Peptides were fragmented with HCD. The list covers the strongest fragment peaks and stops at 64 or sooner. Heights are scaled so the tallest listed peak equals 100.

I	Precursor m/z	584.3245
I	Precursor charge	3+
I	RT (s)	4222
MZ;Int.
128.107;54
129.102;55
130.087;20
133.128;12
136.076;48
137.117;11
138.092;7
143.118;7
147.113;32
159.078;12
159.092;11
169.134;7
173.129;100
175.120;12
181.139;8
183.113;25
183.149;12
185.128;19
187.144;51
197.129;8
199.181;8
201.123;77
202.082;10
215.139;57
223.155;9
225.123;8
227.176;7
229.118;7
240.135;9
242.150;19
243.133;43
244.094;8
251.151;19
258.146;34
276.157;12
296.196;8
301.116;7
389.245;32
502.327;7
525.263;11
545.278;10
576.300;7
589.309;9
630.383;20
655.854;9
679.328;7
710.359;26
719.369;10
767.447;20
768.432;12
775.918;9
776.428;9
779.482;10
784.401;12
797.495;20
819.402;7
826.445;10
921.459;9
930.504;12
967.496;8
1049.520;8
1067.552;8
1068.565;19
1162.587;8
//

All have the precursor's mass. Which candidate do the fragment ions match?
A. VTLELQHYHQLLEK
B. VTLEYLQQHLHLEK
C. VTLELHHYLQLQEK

VTLELQHYHQLLEK, listed as A. Number of matched b and y ions: 12 for A, 8 for B and 6 for C.

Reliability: 99%
Fragment assignments: y1-H2O at 129.102; y1-NH3 at 130.087; imm Y at 136.076; y1 at 147.113; a2 at 173.129; b2-H2O at 183.113; int. TL-CO at 187.144; int. TL-H2O at 197.129; int. LL-CO at 199.181; b2 at 201.123; int. TL at 215.139; int. LE-H2O at 225.123; int. LL at 227.176; int. LQ at 242.150; int. LE at 243.133; y2-H2O at 258.146; y2 at 276.157; b3-H2O at 296.196; y3 at 389.245; y4 at 502.327; y9-H2O^2 at 589.309; y5 at 630.383; y11-H2O^2 at 710.359; y11^2 at 719.369; y6 at 767.447; y12^2 at 775.918; y13^2 at 826.445; y7 at 930.504; b8-NH3 at 967.496; y8 at 1067.552